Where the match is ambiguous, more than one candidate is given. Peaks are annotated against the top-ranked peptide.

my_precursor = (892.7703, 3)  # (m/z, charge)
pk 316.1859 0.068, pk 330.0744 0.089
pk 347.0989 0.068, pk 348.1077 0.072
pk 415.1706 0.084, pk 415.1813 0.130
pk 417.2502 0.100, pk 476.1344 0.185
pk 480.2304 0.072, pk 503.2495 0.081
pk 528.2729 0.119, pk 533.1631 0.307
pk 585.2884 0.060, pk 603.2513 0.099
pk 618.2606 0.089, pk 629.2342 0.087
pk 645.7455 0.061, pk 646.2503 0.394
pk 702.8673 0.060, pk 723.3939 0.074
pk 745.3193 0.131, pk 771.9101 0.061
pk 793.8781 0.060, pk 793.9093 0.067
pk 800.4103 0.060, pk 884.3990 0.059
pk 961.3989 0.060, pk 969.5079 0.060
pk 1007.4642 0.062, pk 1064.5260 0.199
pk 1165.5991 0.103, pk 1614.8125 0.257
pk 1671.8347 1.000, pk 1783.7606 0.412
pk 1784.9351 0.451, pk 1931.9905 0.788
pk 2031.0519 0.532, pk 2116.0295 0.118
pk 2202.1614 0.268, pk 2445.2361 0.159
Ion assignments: 347.0989 [b3] | 415.1813 [int. DEGI] | 417.2502 [int. GIVF] | 533.1631 [b5] | 646.2503 [b6] | 745.3193 [b7] | 1165.5991 [y23++] | 1614.8125 [y16] | 1671.8347 [y17] | 1784.9351 [y18] | 1931.9905 [y19] | 2031.0519 [y20] | 2445.2361 [y24]
Top candidate: C[+57.0215]ADEGIVFIGPNPGAISAMGDKIESK
Match probability: 90%
PTMs: carbamidomethylation on C1 | Molecular formula: C115H186N30O39S2 | Intensity explained: 61% | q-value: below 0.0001

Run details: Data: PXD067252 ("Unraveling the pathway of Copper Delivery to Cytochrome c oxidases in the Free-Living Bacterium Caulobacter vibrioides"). This sample is of Caulobacter vibrioides NA1000 origin. Digestion protease: trypsin. Run on timsTOF Pro.